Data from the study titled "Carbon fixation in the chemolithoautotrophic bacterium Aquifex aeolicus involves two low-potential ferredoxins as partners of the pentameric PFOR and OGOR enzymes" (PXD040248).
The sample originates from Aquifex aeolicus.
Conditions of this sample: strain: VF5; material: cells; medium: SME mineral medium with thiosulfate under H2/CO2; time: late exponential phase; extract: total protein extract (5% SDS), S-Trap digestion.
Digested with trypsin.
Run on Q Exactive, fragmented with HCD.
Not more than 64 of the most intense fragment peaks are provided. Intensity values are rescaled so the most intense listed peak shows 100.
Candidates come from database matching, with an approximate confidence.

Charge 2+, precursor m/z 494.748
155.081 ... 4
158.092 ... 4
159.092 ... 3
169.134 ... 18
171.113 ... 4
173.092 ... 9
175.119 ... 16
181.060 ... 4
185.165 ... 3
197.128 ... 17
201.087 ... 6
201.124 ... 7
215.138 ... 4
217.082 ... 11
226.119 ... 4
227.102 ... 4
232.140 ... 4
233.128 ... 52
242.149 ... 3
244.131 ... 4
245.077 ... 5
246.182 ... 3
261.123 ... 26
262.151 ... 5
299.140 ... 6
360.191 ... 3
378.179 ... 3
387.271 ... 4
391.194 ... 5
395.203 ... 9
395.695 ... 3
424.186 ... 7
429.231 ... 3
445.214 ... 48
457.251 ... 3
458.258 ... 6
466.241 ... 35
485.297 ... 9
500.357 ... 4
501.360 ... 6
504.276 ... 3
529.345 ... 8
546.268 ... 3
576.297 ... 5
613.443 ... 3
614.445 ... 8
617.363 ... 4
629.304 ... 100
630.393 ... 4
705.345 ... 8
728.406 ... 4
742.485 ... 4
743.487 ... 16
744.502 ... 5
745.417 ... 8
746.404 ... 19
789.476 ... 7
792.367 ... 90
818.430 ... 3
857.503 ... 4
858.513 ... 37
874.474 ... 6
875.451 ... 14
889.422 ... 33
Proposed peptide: VPYYAYGR (99%)
Mods: none | Monoisotopic mass: 987.4814 Da | Explained intensity: 61% | Bonds covered: 7 of 7 | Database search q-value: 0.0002 | Source protein: Ribose-phosphate pyrophosphokinase (prs, O67556) | Position in protein: 89-96 | Species: Aquifex aeolicus | Precursor neutral mass: 987.481 Da | Residues the ladder does not order: none
Peaks accounted for: 629.30 (y5), 792.37 (y6), 233.13 (int. PY-CO), 445.21 (y7++), 466.24 (y4), 889.42 (y7), 261.12 (int. PY), 169.13 (a2), 197.13 (b2), 175.12 (y1), 395.20 (y3), 424.19 (int. PYY), 232.14 (y2), 158.09 (y1-NH3), 378.18 (y3-NH3), 360.19 (b3)